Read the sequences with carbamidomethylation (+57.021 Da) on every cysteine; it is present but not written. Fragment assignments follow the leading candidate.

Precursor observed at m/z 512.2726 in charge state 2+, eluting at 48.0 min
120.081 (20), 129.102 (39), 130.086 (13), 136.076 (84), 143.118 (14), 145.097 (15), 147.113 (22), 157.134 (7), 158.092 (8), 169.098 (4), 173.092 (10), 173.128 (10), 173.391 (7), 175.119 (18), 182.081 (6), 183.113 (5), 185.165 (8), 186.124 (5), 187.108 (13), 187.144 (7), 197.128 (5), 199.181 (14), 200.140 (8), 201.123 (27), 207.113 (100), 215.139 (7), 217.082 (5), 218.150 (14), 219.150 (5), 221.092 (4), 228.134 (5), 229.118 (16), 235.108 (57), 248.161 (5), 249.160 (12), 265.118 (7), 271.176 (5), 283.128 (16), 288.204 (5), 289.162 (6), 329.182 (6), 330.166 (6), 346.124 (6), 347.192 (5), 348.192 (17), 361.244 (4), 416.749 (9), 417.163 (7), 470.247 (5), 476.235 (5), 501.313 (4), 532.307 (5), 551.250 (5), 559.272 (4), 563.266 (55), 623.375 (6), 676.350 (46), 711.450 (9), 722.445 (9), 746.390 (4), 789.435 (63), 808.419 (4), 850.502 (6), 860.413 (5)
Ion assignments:
| m/z | ion |
|---|---|
| 207.113 | a2 |
| 136.076 | Y immonium |
| 789.435 | y7 |
| 235.108 | b2 |
| 563.266 | y5 |
| 676.350 | y6 |
| 129.102 | y1-H2O |
| 201.123 | y2-NH3 |
| 147.113 | y1 |
| 348.192 | b3 |
| 218.150 | y2 |
| 130.086 | y1-NH3 |
| 200.140 | y2-H2O |
| 417.163 | int SEEA |
| 330.166 | y3-NH3 |
| 346.124 | int SEE |
| 329.182 | y3-H2O |
| 217.082 | int SE |
| 476.235 | y4 |
| 347.192 | y3 |
Assignment: AYLISEEAK
Estimated probability: 99%
Formula: C46H74N10O16 | Theoretical neutral mass: 1022.5284 Da | Error: +2.2 ppm | Intensity explained: 63% | Backbone bonds with an ion: 7 of 8 | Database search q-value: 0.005 | Measured neutral mass: 1022.531 Da

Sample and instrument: Fecal microbes isolated by differential centrifugation; triflic acid protein extraction, reduction, alkylation, trypsin digestion (or FP-probe streptavidin enrichment); C18 desalting; 4 h nano C18 gradient; Orbitrap Fusion DDA, MS1 120K, MS2 30K. Experimental condition: organism: human gut microbiota; material: fecal microbes (stool). The peptides result from digestion with trypsin. MS2 spectra: HCD, acquired on Orbitrap Fusion.